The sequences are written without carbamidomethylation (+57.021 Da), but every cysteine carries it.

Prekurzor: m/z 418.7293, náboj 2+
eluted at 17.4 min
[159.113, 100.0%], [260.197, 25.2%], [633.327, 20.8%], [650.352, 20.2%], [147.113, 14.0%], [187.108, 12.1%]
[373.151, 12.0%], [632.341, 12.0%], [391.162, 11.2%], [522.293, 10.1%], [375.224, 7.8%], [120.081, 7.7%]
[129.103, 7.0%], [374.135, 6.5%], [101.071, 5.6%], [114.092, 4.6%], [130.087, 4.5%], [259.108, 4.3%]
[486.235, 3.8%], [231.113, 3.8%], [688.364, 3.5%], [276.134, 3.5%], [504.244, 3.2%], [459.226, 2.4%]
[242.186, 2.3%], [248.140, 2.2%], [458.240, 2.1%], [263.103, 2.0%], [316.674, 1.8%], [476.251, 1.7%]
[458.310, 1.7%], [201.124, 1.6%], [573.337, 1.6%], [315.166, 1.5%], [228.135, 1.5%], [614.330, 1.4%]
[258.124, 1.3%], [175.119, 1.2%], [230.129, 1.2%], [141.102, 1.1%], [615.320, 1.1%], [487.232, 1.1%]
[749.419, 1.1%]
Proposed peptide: SVQFDIK [0.99]
Monoisotopic mass: 835.4440 Da; Mass error: +0.1 ppm; Matched intensity: 83%; Cleavages seen: 6 of 6; Protein: UspA domain-containing protein (VC_1433, Q9KS28); Species: Vibrio cholerae
Identified fragments:
- immonium Q, 101.071
- immonium F, 120.081
- y1-H2O, 129.103
- y1-NH3, 130.087
- y1, 147.113
- a2, 159.113
- b2, 187.108
- internal VQ, 228.135
- y2-H2O, 242.186
- internal QF-CO, 248.140
- y2, 260.197
- internal FD, 263.103
- internal QF, 276.134
- b3, 315.166
- y5-H2O++, 316.674
- y3, 375.224
- internal QFD, 391.162
- internal QFDI, 504.244
- y4, 522.293
- y5-H2O, 632.341
- y5-NH3, 633.327
- y5, 650.352
- y6, 749.419

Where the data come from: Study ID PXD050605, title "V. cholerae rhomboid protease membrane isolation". Organism(s): Vibrio cholerae O1 biovar El Tor str. N16961. Conditions of this sample: strain: N16961; material: membrane fraction; fraction: gel band 10. enzyme=trypsin. Which instrument? Orbitrap Fusion Lumos.